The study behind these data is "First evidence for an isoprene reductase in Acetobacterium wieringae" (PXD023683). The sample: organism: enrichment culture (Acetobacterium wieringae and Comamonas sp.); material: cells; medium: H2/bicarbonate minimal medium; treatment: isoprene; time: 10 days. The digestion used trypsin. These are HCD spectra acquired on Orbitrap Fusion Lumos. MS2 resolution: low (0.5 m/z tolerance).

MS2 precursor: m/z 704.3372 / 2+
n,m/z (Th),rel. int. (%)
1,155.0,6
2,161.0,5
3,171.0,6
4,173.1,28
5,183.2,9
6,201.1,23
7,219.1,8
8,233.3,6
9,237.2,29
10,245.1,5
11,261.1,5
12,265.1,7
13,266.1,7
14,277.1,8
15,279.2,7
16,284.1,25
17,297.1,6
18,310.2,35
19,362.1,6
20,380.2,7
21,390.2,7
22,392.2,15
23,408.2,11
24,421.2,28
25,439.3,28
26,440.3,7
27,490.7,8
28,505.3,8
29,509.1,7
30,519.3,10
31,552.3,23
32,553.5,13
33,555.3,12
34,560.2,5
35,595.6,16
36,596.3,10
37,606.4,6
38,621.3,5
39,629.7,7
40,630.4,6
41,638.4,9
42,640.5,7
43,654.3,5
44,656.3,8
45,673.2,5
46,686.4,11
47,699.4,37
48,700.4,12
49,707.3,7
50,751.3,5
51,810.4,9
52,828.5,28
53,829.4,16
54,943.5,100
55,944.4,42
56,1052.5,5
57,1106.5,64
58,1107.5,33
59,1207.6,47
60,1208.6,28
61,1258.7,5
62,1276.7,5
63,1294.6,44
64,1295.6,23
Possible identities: {"LSTYDEFIEYK": 0.99}
PTMs: none | Molecular formula: C66H94N12O22 | Precursor error: -0.5 ppm | Intensity explained: 68% | Backbone bonds with an ion: 9 of 10 | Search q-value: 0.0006 | Observed mass: 1406.660 Da
Fragment annotation: {"a2": 173.1, "b2-H2O": 183.2, "b2": 201.1, "b3-H2O": 284.1, "y2": 310.2, "y3-H2O": 421.2, "y3": 439.3, "y3 M+1": 440.3, "y4": 552.3, "y5": 699.4, "y5 M+1": 700.4, "y6-H2O": 810.4, "y6": 828.5, "y6 M+1": 829.4, "y7": 943.5, "y7 M+1": 944.4, "y8": 1106.5, "y8 M+1": 1107.5, "y9": 1207.6, "y9 M+1": 1208.6, "y10-H2O": 1276.7, "y10": 1294.6, "y10 M+1": 1295.6}